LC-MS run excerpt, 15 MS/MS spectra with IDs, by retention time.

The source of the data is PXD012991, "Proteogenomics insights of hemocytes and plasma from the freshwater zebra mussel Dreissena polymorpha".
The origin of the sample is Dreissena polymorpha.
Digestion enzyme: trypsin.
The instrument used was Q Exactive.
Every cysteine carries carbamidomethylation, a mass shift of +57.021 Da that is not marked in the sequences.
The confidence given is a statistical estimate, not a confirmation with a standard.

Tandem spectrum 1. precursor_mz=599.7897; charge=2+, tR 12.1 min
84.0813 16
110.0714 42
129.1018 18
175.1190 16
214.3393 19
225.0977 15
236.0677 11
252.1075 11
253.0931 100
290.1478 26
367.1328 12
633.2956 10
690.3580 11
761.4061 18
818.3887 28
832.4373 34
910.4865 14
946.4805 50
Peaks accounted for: y5 at 690.3580; y6 at 761.4061; y7 at 832.4373; y8 at 946.4805; b2 at 253.0931; b3 at 367.1328; y1-H2O at 129.1018; a2 at 225.0977; int. HN at 252.1075; imm K-NH3 at 84.0813; imm H at 110.0714
Match: DHNAASNWRK, 90%
Calculated monoisotopic mass: 1197.5639 Da
Source protein: Vinculin (DPMN_012852, A0A9D4N7T8)

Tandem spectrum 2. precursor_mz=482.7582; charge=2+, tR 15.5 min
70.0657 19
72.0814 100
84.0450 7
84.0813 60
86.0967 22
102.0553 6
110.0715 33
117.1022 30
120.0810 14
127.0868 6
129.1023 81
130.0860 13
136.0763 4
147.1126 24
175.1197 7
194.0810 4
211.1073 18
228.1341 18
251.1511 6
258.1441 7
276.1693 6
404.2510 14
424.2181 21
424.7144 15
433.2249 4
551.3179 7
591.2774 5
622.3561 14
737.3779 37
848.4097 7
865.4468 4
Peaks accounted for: y1 at 147.1126; y3 at 404.2510; y4 at 551.3179; y5 at 622.3561; y6 at 737.3779; y7 at 865.4468; y7^2 at 433.2249; b2 at 228.1341; y1-H2O at 129.1023; y1-NH3 at 130.0860; y2-H2O at 258.1441; y7-NH3 at 848.4097; y7-H2O^2 at 424.2181; y7-NH3^2 at 424.7144; b2-NH3 at 211.1073; int. FK at 276.1693; imm V at 72.0814; imm E-H2O at 84.0450; imm K-NH3 at 84.0813; imm E at 102.0553; imm F at 120.0810
Match: VQDAFKEK, 99%
Calculated monoisotopic mass: 963.5025 Da

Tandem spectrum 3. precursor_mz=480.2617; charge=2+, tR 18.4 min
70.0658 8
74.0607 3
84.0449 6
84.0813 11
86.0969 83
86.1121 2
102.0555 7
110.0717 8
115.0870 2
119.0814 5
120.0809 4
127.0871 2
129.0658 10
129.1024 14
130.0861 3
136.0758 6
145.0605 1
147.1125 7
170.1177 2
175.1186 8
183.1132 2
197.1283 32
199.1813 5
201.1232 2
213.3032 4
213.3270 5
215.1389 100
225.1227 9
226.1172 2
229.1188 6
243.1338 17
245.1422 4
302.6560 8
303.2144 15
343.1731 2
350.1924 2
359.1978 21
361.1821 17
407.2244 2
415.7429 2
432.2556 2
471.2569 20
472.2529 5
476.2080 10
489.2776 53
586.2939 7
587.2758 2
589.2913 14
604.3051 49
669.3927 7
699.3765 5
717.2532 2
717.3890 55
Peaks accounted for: y1 at 147.1125; y2 at 303.2144; y3 at 432.2556; y4 at 489.2776; y4^2 at 245.1422; y5 at 604.3051; y5^2 at 302.6560; y6 at 717.3890; y6^2 at 359.1978; y7^2 at 415.7429; b2 at 243.1338; y1-H2O at 129.1024; y1-NH3 at 130.0861; y4-NH3 at 472.2529; y5-H2O at 586.2939; y5-NH3 at 587.2758; y6-H2O at 699.3765; y6-H2O^2 at 350.1924; y7-NH3^2 at 407.2244; b2-H2O at 225.1227; a1 at 102.0555; a2 at 215.1389; prec-H2O^2 at 471.2569; int. LD-CO at 201.1232; int. LD at 229.1188; int. GER at 343.1731; imm E-H2O at 84.0449; imm K-NH3 at 84.0813; imm L/I at 86.0969
Match: EILDGERK, 99%
Calculated monoisotopic mass: 958.5084 Da
Source protein: Lipoxygenase domain-containing protein (DPMN_013206, A0A9D4S276)

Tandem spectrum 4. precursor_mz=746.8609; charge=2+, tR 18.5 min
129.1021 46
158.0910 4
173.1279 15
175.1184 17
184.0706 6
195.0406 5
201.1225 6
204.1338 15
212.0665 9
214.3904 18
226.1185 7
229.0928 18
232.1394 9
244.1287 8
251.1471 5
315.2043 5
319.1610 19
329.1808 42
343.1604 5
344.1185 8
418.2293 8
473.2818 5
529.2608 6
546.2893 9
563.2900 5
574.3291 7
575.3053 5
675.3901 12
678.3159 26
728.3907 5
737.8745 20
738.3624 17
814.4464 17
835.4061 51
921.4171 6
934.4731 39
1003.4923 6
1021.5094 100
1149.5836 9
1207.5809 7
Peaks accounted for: y1 at 175.1184; y2 at 232.1394; y5 at 473.2818; y6 at 574.3291; y8 at 835.4061; y9 at 934.4731; y10 at 1021.5094; y11^2 at 575.3053; b2 at 229.0928; b3 at 344.1185; y1-NH3 at 158.0910; y10-H2O at 1003.4923; b2-NH3 at 212.0665; int. DK at 244.1287; int. KSV at 315.2043
Match: NNDKSVCTTAAVGR, 99%
Calculated monoisotopic mass: 1491.7100 Da
Source protein: Salivary lipocalin (DPMN_165829, A0A9D4IX11)

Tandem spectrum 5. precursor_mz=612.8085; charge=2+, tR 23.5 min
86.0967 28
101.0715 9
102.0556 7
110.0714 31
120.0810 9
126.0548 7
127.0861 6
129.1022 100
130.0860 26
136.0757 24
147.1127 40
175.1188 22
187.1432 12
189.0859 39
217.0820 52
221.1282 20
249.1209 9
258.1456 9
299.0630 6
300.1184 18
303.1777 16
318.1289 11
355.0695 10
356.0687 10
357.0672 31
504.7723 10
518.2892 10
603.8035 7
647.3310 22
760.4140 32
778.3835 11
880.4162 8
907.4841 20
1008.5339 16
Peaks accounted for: y1 at 147.1127; y4 at 518.2892; y5 at 647.3310; y6 at 760.4140; y7 at 907.4841; y8 at 1008.5339; y8^2 at 504.7723; b2 at 217.0820; b3 at 318.1289; y1-H2O at 129.1022; y1-NH3 at 130.0860; y2-H2O at 258.1456; b3-H2O at 300.1184; a2 at 189.0859; prec-H2O^2 at 603.8035; int. TF-CO at 221.1282; int. TF at 249.1209; imm L/I at 86.0967; imm E at 102.0556; imm F at 120.0810
Match: SETFLEKNEK, 99%
Calculated monoisotopic mass: 1223.6034 Da
Source protein: Glutathione S-transferase (DPMN_017970, A0A9D4S7Y8)

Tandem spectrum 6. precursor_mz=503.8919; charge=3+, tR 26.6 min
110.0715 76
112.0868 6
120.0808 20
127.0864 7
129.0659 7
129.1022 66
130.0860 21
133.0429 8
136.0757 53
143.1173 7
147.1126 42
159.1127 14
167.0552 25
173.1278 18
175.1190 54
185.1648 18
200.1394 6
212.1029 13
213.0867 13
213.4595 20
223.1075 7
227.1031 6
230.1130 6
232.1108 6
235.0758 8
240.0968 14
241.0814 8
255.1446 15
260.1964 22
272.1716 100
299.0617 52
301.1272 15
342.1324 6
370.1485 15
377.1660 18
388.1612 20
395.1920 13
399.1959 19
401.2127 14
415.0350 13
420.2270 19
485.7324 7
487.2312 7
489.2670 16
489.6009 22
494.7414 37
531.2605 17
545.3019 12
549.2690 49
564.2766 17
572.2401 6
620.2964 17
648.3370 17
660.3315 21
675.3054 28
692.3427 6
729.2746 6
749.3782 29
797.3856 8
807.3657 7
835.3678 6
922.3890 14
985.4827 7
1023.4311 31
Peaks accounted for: y1 at 175.1190; y2 at 272.1716; y3 at 401.2127; y4 at 564.2766; y5 at 692.3427; y6 at 807.3657; y7 at 922.3890; y8 at 1023.4311; b4 at 487.2312; y2-NH3 at 255.1446; y5-NH3 at 675.3054; y9-NH3^2 at 572.2401; a2 at 159.1127; int. SYH-H2O at 370.1485; int. SYH at 388.1612; imm H at 110.0715; imm R-NH3 at 112.0868; imm Y at 136.0757
Match: VSYHTDDQYEPR, 99%
Calculated monoisotopic mass: 1508.6532 Da
Source protein: K Homology domain-containing protein (DPMN_139312, A0A9D4G8X1)

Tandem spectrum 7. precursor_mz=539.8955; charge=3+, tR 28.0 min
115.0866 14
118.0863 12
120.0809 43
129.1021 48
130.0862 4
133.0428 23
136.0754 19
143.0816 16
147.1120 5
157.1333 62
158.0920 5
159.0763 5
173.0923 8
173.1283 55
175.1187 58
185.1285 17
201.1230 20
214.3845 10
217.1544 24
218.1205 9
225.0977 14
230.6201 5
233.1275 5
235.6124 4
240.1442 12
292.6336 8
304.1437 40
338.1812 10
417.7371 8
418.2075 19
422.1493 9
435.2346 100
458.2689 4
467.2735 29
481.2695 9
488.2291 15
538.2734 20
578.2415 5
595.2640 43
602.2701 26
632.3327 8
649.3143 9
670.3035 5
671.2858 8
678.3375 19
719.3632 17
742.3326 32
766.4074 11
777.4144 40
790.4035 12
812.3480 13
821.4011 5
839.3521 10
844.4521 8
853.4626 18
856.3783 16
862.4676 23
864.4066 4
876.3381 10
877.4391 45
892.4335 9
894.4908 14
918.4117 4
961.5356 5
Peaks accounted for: y1 at 175.1187; y2 at 338.1812; y3 at 435.2346; y3^2 at 218.1205; y4 at 595.2640; y5 at 742.3326; y6 at 856.3783; b2 at 304.1437; b4 at 488.2291; b5 at 602.2701; b7 at 876.3381; y1-NH3 at 158.0920; y3-NH3 at 418.2075; y4-NH3 at 578.2415; y6-NH3 at 839.3521; b2-CH4SO at 240.1442; b4-H2O^2 at 235.6124; b5-CH4SO at 538.2734; b5-H2O^2 at 292.6336; b7-CH4SO at 812.3480; int. CNF at 422.1493; imm F at 120.0809; imm C(cam) at 133.0428; imm Y at 136.0754
Match: RM(ox)PSNCNFCPYR, 99%
Calculated monoisotopic mass: 1616.6646 Da
Source protein: VWFA domain-containing protein (DPMN_143807, A0A9D4JKC9)

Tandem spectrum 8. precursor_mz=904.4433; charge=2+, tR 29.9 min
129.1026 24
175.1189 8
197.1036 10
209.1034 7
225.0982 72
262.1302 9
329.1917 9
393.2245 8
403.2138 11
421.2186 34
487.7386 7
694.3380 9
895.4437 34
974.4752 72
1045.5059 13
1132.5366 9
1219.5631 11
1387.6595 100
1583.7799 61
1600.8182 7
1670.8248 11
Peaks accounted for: y1 at 175.1189; y9 at 974.4752; y9^2 at 487.7386; y10 at 1045.5059; y11 at 1132.5366; y12 at 1219.5631; y14 at 1387.6595; y14^2 at 694.3380; y16 at 1583.7799; y17 at 1670.8248; b2 at 225.0982; b4 at 421.2186; b4-H2O at 403.2138; a2 at 197.1036; a4 at 393.2245; prec-H2O^2 at 895.4437
Match: HSPVPASSAPPTAQMSSR, 90%
Calculated monoisotopic mass: 1806.8683 Da
Source protein: LIM zinc-binding domain-containing protein (DPMN_157902, A0A9D4ELF1)

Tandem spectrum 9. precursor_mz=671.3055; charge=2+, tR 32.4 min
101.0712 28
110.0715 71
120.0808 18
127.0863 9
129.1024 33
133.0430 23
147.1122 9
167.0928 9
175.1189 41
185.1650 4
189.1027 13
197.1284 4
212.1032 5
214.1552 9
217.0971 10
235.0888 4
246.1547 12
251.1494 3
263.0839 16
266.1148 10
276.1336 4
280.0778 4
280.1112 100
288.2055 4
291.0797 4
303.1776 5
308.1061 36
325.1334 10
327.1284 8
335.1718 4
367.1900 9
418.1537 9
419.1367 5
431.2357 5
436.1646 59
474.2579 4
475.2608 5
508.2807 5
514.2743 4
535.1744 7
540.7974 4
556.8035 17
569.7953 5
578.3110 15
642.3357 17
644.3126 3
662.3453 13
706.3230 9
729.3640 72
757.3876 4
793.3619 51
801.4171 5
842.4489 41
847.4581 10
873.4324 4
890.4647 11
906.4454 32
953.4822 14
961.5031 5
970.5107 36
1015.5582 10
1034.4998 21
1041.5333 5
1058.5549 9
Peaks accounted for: y1 at 175.1189; y2 at 303.1776; y3 at 431.2357; y5 at 706.3230; y6 at 793.3619; y7 at 906.4454; y8 at 1034.4998; b2 at 308.1061; b3 at 436.1646; y4-CH4SO at 514.2743; y5-CH4SO at 642.3357; y6-CH4SO at 729.3640; y7-CH4SO at 842.4489; y8-CH4SO at 970.5107; b3-H2O at 418.1537; b3-NH3 at 419.1367; a1 at 133.0430; a2 at 280.1112; int. FQ at 276.1336; imm Q at 101.0712; imm F at 120.0808
Match: CFQISQM(ox)QQR, 99%
Calculated monoisotopic mass: 1340.5965 Da
Source protein: Regulator of G-protein signaling 7 (DPMN_034342, A0A9D4M6N8)

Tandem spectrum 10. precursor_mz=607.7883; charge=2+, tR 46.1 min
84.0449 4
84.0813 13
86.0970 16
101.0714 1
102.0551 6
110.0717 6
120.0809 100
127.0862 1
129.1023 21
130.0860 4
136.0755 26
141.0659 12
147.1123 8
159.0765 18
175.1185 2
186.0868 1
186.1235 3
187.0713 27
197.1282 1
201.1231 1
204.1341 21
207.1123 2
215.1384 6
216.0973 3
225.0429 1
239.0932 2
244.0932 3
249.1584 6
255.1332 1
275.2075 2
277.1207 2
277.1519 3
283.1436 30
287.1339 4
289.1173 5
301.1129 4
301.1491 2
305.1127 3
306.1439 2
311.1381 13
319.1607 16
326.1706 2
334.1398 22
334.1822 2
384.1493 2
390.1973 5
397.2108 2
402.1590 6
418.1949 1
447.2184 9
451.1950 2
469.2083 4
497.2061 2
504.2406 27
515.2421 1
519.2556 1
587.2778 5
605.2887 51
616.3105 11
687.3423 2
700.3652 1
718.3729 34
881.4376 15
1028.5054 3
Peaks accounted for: y1 at 147.1123; y2 at 204.1341; y3 at 319.1607; y4 at 390.1973; y5 at 447.2184; y6 at 504.2406; y7 at 605.2887; y8 at 718.3729; y9 at 881.4376; y10 at 1028.5054; b2 at 187.0713; b3 at 334.1398; b4 at 497.2061; y1-H2O at 129.1023; y1-NH3 at 130.0860; y2-H2O at 186.1235; y3-H2O at 301.1491; y7-H2O at 587.2778; y8-H2O at 700.3652; a2 at 159.0765; a3 at 306.1439; a4 at 469.2083; int. GGA at 186.0868; int. IT-H2O at 197.1282; int. IT at 215.1384; int. TGG at 216.0973; int. GAD at 244.0932; int. EF at 277.1207; int. FY-CO at 283.1436; int. TGGA at 287.1339; int. GGAD at 301.1129; int. FY at 311.1381; imm E-H2O at 84.0449; imm K-NH3 at 84.0813; imm L/I at 86.0970; imm E at 102.0551; imm F at 120.0809; imm Y at 136.0755
Match: GEFYITGGADGK, 99%
Calculated monoisotopic mass: 1213.5615 Da
Source protein: Actin-interacting protein 1 (DPMN_067176, A0A9D4BL51)

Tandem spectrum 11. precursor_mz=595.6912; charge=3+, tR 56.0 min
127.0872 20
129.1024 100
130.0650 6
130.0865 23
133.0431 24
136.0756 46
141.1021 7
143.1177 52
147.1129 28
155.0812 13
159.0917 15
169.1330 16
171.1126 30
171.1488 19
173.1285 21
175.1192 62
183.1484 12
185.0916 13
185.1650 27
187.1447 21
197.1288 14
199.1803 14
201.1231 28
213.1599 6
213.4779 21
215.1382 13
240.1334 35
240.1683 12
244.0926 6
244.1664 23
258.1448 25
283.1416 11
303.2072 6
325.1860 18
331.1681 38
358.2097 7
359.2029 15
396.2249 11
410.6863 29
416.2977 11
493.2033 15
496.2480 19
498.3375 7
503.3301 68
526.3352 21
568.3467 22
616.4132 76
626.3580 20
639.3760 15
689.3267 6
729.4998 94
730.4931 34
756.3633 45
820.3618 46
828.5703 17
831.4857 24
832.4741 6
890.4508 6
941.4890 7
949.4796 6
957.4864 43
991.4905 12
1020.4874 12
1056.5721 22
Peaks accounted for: y1 at 175.1192; y3 at 416.2977; y4 at 503.3301; y5 at 616.4132; y6 at 729.4998; y7 at 828.5703; b5 at 526.3352; b10 at 1056.5721; b3-NH3 at 283.1416; b4-NH3 at 396.2249; a5 at 498.3375
Match: KGNLISTNEVLLSLKR, 90%
Calculated monoisotopic mass: 1784.0520 Da
Source protein: Mitochondrial proton/calcium exchanger protein (DPMN_163735, A0A9D4ETU7)

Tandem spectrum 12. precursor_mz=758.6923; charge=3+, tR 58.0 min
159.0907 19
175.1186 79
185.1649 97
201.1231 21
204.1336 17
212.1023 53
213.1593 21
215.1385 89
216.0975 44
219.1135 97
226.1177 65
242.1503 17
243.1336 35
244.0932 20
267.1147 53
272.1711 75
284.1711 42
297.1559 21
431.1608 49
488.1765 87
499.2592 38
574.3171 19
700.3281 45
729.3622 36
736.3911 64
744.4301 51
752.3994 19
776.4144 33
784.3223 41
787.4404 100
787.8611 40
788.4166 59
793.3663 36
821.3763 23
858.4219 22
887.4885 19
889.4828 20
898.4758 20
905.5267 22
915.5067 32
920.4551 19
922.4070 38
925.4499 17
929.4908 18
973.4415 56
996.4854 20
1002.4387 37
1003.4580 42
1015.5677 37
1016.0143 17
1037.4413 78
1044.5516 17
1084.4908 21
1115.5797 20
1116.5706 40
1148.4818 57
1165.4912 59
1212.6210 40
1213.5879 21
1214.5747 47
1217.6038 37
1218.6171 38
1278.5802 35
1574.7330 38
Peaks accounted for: y2 at 284.1711; y4 at 499.2592; y6 at 793.3663; y7 at 922.4070; y8 at 1037.4413; y9 at 1165.4912; y10 at 1278.5802; y13 at 1574.7330; y13^2 at 787.8611; b2 at 213.1593; b7 at 700.3281; b9 at 925.4499; b10 at 996.4854; y6-CH4SO at 729.3622; y8-CH4SO at 973.4415; y9-NH3 at 1148.4818; y10-CH4SO at 1214.5747; a2 at 185.1649; int. PQA at 297.1559; int. PM(ox)AD at 431.1608
Match: LVGPM(ox)ADPQALQDEFM(ox)SQHK, 99%
Calculated monoisotopic mass: 2273.0457 Da
Source protein: UspA domain-containing protein (DPMN_121496, A0A9D4GTN8)

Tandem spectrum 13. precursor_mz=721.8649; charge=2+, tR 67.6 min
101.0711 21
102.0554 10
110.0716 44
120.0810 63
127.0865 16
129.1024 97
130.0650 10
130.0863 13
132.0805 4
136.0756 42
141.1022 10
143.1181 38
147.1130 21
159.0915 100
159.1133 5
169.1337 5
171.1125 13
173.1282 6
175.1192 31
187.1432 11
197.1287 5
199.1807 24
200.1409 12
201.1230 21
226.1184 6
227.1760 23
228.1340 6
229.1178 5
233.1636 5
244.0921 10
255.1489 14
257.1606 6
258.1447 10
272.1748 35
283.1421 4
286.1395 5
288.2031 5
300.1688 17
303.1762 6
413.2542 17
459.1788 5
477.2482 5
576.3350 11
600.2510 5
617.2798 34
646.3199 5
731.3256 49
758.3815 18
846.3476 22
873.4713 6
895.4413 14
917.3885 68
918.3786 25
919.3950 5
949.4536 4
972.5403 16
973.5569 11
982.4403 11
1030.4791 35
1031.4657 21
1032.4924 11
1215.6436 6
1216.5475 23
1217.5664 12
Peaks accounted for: y1 at 175.1192; y5 at 617.2798; y6 at 731.3256; y7 at 846.3476; y8 at 917.3885; y9 at 1030.4791; y10 at 1216.5475; b2 at 227.1760; b3 at 413.2542; y5-NH3 at 600.2510; a2 at 199.1807; imm W at 159.0915
Match: ILWLADNPCANR, 99%
Calculated monoisotopic mass: 1441.7136 Da
Source protein: Uncharacterized protein (DPMN_151092, A0A9D4J2N0)

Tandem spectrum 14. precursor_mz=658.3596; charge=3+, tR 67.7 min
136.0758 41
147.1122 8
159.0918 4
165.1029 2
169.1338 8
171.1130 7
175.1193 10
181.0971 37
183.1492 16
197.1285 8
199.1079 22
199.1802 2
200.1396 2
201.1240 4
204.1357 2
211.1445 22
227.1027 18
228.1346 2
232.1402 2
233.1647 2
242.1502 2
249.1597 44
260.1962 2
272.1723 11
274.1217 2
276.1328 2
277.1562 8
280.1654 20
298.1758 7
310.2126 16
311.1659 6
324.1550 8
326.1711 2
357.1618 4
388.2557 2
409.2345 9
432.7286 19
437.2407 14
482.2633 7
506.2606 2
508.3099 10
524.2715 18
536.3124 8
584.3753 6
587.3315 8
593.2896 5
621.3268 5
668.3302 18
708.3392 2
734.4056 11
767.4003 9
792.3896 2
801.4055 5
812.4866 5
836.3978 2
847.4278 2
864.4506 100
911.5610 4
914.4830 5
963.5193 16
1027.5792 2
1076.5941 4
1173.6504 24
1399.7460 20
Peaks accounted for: y1 at 175.1193; y2 at 272.1723; y3 at 409.2345; y5 at 668.3302; y6 at 767.4003; y7 at 864.4506; y7^2 at 432.7286; y8 at 963.5193; y8^2 at 482.2633; y9 at 1076.5941; y10 at 1173.6504; y10^2 at 587.3315; y12 at 1399.7460; b2 at 277.1562; y7-NH3 at 847.4278; a2 at 249.1597; int. VP-CO at 169.1338; int. PT-CO at 171.1130; int. PT-H2O at 181.0971; int. IP-CO at 183.1492; int. VP at 197.1285; int. PT at 199.1079; int. TV at 201.1240; int. IP at 211.1445; int. PE at 227.1027; int. PTV-H2O at 280.1654; int. PTV at 298.1758; int. PIV at 310.2126; int. PEP at 324.1550; int. VPE at 326.1711; int. PVC at 357.1618; int. PEPI at 437.2407; int. PTVPE at 524.2715; int. PVCVH at 593.2896; int. PTVPEP at 621.3268; imm Y at 136.0758
Match: YIPTVPEPIVPVCVHPR, 99%
Calculated monoisotopic mass: 1972.0604 Da
Source protein: Uncharacterized protein (DPMN_073239, A0A9D4BYT3)
Another precursor seems to contribute: RVEESSILLLQASDM(ox)LR, charge 3, m/z 659.35; its peaks: y6 at 708.3392; b7 at 801.4055; y7 at 836.3978; b9 at 1027.5792

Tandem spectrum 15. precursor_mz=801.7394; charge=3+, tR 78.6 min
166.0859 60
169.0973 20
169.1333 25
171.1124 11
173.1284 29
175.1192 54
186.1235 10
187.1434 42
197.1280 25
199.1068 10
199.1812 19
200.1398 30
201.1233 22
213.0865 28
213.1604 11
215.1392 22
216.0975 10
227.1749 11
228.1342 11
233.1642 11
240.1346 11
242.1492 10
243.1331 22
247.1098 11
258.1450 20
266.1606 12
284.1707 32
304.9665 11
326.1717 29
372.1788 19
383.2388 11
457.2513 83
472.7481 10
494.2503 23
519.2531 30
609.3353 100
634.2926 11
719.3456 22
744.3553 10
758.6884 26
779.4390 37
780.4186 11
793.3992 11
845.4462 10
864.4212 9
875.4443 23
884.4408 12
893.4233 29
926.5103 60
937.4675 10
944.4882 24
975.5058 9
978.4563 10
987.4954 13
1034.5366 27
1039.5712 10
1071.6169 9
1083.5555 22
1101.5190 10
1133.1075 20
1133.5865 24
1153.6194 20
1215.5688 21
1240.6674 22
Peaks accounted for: y2 at 284.1707; y3 at 383.2388; y5 at 609.3353; y7 at 779.4390; y8 at 926.5103; y10 at 1153.6194; y11 at 1240.6674; b2 at 247.1098; y2-H2O at 266.1606; int. PEV at 326.1717
Match: VM(ox)TGELGCLSVSNIFGIPEVHK, 90%
Calculated monoisotopic mass: 2402.1974 Da
Source protein: NADPH-dependent FMN reductase-like domain-containing protein (DPMN_047477, A0A9D4DAF2)